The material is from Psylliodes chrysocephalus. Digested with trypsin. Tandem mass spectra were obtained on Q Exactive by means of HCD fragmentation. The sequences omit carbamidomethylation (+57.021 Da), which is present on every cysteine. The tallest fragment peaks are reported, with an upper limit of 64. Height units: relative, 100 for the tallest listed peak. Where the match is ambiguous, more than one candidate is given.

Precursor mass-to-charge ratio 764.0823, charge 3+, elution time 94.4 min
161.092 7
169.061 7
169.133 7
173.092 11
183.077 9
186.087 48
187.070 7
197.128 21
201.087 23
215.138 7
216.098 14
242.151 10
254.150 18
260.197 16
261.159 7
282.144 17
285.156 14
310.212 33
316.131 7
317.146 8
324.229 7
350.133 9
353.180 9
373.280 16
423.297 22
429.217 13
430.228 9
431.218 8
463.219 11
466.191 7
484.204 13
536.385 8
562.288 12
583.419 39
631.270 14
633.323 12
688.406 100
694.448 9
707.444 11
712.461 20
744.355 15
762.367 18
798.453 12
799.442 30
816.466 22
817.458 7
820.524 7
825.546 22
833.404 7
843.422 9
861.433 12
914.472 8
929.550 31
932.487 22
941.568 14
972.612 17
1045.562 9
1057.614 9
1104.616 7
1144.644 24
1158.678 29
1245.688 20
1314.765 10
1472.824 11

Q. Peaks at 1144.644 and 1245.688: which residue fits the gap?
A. The distance between the peaks is 101.044, which fits the residue mass of threonine (T), 101.048.

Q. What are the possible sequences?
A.
* EAVSDFLVALTSQLQPSMLLK, 99%

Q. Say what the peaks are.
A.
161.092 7 unknown
169.061 7 unknown
169.133 7 unknown
173.092 11 a2
183.077 9 b2-H2O
186.087 48 unknown
187.070 7 unknown
197.128 21 internal LT-H2O
201.087 23 b2
215.138 7 internal LT
216.098 14 internal SQ
242.151 10 internal QL
254.150 18 unknown
260.197 16 y2
261.159 7 internal FL
282.144 17 b3-H2O
285.156 14 unknown
310.212 33 unknown
316.131 7 internal PSM
317.146 8 internal TSQ
324.229 7 unknown
350.133 9 internal SDF
353.180 9 unknown
373.280 16 y3
423.297 22 unknown
429.217 13 internal PSML
430.228 9 internal LTSQ
431.218 8 unknown
463.219 11 internal SDFL
466.191 7 unknown
484.204 13 b5-H2O
536.385 8 unknown
562.288 12 unknown
583.419 39 unknown
631.270 14 b6-H2O
633.323 12 unknown
688.406 100 y6
694.448 9 unknown
707.444 11 unknown
712.461 20 unknown
744.355 15 b7-H2O
762.367 18 b7
798.453 12 y7-H2O
799.442 30 y7-NH3
816.466 22 y7
817.458 7 unknown
820.524 7 unknown
825.546 22 unknown
833.404 7 unknown
843.422 9 b8-H2O
861.433 12 b8
914.472 8 unknown
929.550 31 y8
932.487 22 unknown
941.568 14 unknown
972.612 17 unknown
1045.562 9 b10
1057.614 9 y9
1104.616 7 unknown
1144.644 24 y10
1158.678 29 unknown
1245.688 20 y11
1314.765 10 unknown
1472.824 11 unknown
Probable second peptide in the scan: ANVPVLLISAGVGEFLEPLLIK (3+), giving 186.09 [b2], 285.16 [b3], 583.42 [y5], 707.44 [b7], 712.46 [y6], 820.52 [b8], 825.55 [y7], 972.61 [y8], 1158.68 [y10], 1314.77 [y12]